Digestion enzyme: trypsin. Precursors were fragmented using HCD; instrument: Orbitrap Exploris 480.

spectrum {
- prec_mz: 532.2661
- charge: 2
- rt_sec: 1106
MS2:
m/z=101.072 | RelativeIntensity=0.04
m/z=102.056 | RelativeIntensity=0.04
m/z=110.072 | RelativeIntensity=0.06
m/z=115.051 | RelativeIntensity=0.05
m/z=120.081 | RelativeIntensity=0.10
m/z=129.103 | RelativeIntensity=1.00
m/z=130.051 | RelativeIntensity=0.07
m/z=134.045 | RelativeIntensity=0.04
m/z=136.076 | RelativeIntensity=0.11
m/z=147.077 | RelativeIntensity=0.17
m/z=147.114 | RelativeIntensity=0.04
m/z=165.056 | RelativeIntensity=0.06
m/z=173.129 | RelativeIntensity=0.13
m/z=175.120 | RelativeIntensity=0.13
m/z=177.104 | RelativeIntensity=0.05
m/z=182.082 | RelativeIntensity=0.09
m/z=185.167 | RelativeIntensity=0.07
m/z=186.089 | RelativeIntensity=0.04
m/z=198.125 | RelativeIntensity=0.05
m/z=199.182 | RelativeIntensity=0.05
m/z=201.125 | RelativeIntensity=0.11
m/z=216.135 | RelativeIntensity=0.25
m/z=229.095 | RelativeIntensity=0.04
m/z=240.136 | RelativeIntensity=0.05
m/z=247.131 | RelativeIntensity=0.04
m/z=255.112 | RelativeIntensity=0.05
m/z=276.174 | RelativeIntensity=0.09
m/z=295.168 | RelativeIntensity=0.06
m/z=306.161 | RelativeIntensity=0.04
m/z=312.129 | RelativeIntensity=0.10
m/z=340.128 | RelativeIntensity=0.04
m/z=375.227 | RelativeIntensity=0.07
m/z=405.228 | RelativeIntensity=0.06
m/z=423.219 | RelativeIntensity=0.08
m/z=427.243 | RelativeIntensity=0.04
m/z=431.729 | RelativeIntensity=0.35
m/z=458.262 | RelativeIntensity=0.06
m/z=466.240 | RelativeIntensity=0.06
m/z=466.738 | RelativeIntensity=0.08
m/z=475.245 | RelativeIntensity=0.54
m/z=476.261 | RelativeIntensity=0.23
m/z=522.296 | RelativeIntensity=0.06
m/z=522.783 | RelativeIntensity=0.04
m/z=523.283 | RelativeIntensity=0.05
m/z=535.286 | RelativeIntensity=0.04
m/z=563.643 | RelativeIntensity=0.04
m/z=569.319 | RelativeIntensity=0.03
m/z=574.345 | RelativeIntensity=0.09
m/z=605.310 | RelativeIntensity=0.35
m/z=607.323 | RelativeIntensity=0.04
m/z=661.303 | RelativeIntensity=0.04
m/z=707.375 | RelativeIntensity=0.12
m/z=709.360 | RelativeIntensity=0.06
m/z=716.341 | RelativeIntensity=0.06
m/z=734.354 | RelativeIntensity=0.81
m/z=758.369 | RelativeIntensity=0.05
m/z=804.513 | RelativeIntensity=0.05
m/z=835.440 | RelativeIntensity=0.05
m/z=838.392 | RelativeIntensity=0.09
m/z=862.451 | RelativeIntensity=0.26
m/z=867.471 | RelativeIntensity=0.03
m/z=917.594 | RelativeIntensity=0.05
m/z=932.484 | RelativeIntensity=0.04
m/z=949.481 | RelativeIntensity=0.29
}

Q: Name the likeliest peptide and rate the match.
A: GGNGAGQFKID (0.99)

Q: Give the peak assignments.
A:
- Imm-Q, 101.072
- b2, 115.051
- Imm-F, 120.081
- y1, 134.045
- b3, 229.095
- y2, 247.131
- b5-NH3, 340.128
- y3, 375.227
- y9-H2O^2+, 466.240
- y9^2+, 475.245
- y4, 522.296
- y6, 707.375
- y8, 835.440
- y9, 949.481

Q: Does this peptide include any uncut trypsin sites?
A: After K9; 1 in total.

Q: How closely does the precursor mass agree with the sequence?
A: Since the calculated m/z is 532.2620, the error works out to +7.7 ppm.